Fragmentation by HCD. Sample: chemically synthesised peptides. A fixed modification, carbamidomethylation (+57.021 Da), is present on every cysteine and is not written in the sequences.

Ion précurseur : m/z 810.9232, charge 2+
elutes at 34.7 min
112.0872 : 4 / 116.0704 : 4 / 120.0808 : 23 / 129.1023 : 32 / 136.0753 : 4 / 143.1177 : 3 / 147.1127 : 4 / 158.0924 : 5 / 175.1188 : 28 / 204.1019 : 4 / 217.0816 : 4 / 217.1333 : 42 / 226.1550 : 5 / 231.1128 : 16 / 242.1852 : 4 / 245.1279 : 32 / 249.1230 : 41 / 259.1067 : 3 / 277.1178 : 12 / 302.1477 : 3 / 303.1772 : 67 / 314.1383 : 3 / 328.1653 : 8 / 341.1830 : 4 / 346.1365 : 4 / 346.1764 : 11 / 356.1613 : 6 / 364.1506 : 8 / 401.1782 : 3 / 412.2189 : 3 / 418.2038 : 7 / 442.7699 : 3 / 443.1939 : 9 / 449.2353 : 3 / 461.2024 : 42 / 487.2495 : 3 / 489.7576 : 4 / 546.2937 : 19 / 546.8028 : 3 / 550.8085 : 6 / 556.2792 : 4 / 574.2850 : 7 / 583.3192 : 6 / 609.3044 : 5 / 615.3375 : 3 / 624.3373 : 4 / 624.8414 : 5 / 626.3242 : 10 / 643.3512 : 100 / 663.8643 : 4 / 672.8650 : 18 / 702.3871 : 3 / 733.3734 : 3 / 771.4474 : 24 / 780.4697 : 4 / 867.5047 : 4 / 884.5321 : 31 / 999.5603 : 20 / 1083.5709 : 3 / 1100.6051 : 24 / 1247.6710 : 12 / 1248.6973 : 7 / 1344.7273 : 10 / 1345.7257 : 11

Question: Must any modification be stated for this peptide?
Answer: No, none to report.

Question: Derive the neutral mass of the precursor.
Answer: The expression (m/z − 1.00728) × 2 evaluates to 1619.832 Da.

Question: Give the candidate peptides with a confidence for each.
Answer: EFPFTDLKPKDAGR
P(correct): 99%

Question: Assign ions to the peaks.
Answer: Imm-R-17 (112.0872) | Imm-F (120.0808) | y1-17 (158.0924) | y1 (175.1188) | internal TD (217.0816) | internal FP-28 (217.1333) | internal KP (226.1550) | internal LK (242.1852) | internal FP (245.1279) | a2 (249.1230) | b2-18 (259.1067) | b2 (277.1178) | y3 (303.1772) | internal PKD (341.1830) | internal FTD-18 (346.1365) | a3 (346.1764) | b3-18 (356.1613) | internal FTD (364.1506) | y4-17 (401.1782) | internal PKDA (412.2189) | y4 (418.2038) | y8^2+ (442.7699) | internal PFTD (461.2024) | y5 (546.2937) | y10^2+ (550.8085) | internal PFTDL (574.2850) | y11-18^2+ (615.3375) | y11^2+ (624.3373) | y11^2+ isotope (624.8414) | y6-17 (626.3242) | y6 (643.3512) | y12-18^2+ (663.8643) | y12^2+ (672.8650) | y7 (771.4474) | y8-17 (867.5047) | y8 (884.5321) | y9 (999.5603) | y10-17 (1083.5709) | y10 (1100.6051) | y11 (1247.6710) | y12 (1344.7273) | y12 isotope (1345.7257)

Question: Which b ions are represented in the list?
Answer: b2.

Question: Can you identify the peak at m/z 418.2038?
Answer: The annotation at m/z 418.2038 is y4, which stands for the last 4 residues (DAGR), charge 1+.

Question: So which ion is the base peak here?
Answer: Ion y6 is the peak at m/z 643.3512: the last 6 residues (PKDAGR), charge 1+.